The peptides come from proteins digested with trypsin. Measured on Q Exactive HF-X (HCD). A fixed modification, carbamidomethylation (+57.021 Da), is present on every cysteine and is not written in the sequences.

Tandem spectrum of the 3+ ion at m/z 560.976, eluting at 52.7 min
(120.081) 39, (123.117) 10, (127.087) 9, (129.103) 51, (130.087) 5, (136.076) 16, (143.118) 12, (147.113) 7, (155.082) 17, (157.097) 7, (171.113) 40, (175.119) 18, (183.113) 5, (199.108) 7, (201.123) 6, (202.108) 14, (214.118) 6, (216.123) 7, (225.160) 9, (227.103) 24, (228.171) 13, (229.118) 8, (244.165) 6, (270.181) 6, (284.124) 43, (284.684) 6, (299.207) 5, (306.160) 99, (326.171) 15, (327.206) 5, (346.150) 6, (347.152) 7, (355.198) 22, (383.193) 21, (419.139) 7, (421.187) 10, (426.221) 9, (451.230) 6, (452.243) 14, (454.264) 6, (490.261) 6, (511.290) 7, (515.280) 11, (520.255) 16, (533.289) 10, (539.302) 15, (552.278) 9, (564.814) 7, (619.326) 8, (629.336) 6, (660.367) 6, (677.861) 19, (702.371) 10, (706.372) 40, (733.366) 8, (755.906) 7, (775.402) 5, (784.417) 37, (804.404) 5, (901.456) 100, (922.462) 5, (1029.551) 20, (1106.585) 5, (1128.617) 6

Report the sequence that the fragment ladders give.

Precursor record: m/z 560.976 | charge 3+ | neutral mass 1679.906 Da.

y ions read from the C-terminal end; the starting point is water plus a proton (19.018):
y1 175.119: +156.101 = R
y2 306.160: +131.041 = M
y3 421.187: +115.027 = D
y4 520.255: +99.068 = V
y5 619.326: +99.071 = V
y6 733.366: +114.040 = N
y7 804.404: +71.038 = A
y8 901.456: +97.052 = P
y9 1029.551: +128.095 = K
y10 1128.617: +99.066 = V
Last y ion to MH+: 552.30 = a gap that this step does not resolve

Stepping through the b ions from the N-terminus, beginning from a proton (1.007):
b2 171.113: +170.106 = a mass that would fit A + V, or G + L/I
b3 270.181: +99.068 = V
b4 327.206: +57.025 = G

From b 327.206, y 1128.617 and the neutral mass: 226.10 = a mass that would fit E + P

From these steps alone: {170.106}VG{226.10}VKPANVVDMR.

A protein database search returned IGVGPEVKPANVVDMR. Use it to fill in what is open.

IG weighs 170.106, for the gap of 170.106.
PE weighs 226.095, for the gap of 226.10.
The peptide's calculated mass is 1679.903 Da.

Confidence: confident, 99%
Assigned peaks:
m/z 901.456: y8
m/z 306.160: y2
m/z 129.103: internal GV-CO
m/z 284.124: internal GPE
m/z 706.372: y13^2+
m/z 171.113: b2
m/z 784.417: y15^2+
m/z 227.103: internal PE
m/z 383.193: internal VGPE
m/z 1029.551: y9
m/z 677.861: y12^2+
m/z 175.119: y1
m/z 155.082: internal GP
m/z 520.255: y4
m/z 326.171: internal PEV
m/z 228.171: internal VK
m/z 143.118: a2
m/z 515.280: y9^2+
m/z 421.187: y3
m/z 127.087: internal GP-CO
m/z 733.366: y6
m/z 619.326: y5
m/z 229.118: internal EV
m/z 755.906: y14^2+
m/z 157.097: internal GV
m/z 564.814: y10^2+
m/z 199.108: internal PE-CO
m/z 201.123: internal EV-CO
m/z 214.118: internal NV
m/z 1128.617: y10
m/z 454.264: internal PEVK
m/z 270.181: b3
m/z 629.336: y11^2+
m/z 451.230: y8^2+
m/z 804.404: y7
m/z 327.206: b4
m/z 299.207: a4